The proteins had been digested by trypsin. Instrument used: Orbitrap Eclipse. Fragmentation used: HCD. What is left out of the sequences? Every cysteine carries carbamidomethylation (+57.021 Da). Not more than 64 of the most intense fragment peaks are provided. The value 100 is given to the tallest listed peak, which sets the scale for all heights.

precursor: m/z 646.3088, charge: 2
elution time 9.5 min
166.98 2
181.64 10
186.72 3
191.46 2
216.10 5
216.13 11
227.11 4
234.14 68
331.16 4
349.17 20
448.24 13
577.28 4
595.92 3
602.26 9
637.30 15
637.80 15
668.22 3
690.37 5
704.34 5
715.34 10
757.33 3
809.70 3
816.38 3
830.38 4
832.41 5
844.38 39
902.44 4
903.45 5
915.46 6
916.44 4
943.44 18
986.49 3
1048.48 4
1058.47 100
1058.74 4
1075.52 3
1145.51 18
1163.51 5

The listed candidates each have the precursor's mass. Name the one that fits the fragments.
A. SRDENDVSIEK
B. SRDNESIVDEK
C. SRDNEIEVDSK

Selected: C, SRDNEIEVDSK.

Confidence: secure, 99%
Marked peaks:
- y2, 234.14
- y3, 349.17
- y4, 448.24
- y5, 577.28
- y6, 690.37
- y9, 1048.48
- b5, 602.26
- b6, 715.34
- b7, 844.38
- b8, 943.44
- b9, 1058.47
- b10, 1145.51
- y2-H2O, 216.13
- y3-H2O, 331.16
- b2-NH3, 227.11
- precursor-H2O(2+), 637.30
- precursor-NH3(2+), 637.80